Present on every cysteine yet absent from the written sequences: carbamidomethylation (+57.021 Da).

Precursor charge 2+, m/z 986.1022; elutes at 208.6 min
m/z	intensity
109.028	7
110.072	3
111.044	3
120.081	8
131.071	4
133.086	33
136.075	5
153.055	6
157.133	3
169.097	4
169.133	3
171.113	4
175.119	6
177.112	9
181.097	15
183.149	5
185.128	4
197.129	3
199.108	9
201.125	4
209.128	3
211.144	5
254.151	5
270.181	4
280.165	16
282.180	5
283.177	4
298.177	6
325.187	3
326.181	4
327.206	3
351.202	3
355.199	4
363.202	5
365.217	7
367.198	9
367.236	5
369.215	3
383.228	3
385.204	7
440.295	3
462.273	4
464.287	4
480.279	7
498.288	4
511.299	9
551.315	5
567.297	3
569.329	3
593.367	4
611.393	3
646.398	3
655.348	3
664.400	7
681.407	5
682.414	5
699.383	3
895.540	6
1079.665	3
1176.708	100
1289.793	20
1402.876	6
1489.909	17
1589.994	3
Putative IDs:
- ALPTVSLLPAITLGLPAPAR - 0.99
Mods: none
Formula: C92H159N23O24
Calculated monoisotopic mass: 1970.1928 Da
Share of listed intensity explained: 62%
Backbone bonds with an ion: 12 of 19
Fragment annotation: 175.119 y1; 511.299 y5; 681.407 y7; 895.540 y9; 1079.665 y11; 1176.708 y12; 1289.793 y13; 1402.876 y14; 1489.909 y15; 185.128 b2; 282.180 b3; 383.228 b4; 569.329 b6; 682.414 b7; 326.181 y3-NH3; 365.217 b4-H2O; 464.287 b5-H2O; 551.315 b6-H2O; 664.400 b7-H2O; 157.133 a2; 169.097 internal PA; 171.113 internal LG; 181.097 internal PT-H2O; 183.149 internal LP-CO; 199.108 internal PT; 201.125 internal TV; 211.144 internal LP; 280.165 internal PTV-H2O; 298.177 internal PTV; 498.288 internal PTVSL

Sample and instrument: Source species: Homo sapiens. Sample details: material: breast tumour tissue (FFPE) spiked with super-SILAC mix. Note that fragmentation was by HCD.